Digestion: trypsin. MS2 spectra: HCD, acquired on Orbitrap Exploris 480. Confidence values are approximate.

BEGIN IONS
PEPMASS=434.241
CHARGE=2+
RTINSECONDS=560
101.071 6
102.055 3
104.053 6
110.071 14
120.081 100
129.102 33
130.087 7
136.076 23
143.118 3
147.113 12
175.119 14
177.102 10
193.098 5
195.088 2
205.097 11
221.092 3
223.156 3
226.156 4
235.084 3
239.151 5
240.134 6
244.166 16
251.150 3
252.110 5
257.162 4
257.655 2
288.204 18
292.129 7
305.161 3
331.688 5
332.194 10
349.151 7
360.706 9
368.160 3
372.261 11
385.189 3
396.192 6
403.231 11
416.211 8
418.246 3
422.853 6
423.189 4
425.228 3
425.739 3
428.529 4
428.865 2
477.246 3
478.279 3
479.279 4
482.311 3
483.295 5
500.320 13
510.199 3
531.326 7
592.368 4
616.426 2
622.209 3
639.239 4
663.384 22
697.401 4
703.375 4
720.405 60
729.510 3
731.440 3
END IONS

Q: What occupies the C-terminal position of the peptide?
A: Lysine, K.

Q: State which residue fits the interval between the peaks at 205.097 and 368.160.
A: Between the peaks lies a gap of 163.063, matching tyrosine (Y), for which the residue mass is 163.063.

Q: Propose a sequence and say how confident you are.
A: FGYQKPK
Conf.: 99%
Close rivals: none found

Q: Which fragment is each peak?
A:
ion	m/z
y1	147.113
y2	244.166
y3	372.261
y4	500.320
y5	663.384
y5^2	332.194
y6	720.405
y6^2	360.706
b2	205.097
b3	368.160
y1-H2O	129.102
y1-NH3	130.087
y2-H2O	226.156
y4-H2O	482.311
y4-NH3	483.295
y6-NH3	703.375
a2	177.102
GY-CO internal	193.098
GY internal	221.092
QK internal	257.162
YQ internal	292.129
GYQ internal	349.151
GYQK internal	477.246
Q immonium	101.071
F immonium	120.081
Y immonium	136.076

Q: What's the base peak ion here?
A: The peak at m/z 120.081 belongs to F immonium, i.e. the immonium ion of phenylalanine.

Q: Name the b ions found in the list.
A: b2 and b3.

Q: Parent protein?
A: MoaA/nifB/pqqE family (MMP0544, Q6LZS9, Methanococcus maripaludis), residues 307 to 313.

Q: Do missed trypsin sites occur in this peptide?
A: The peptide contains none.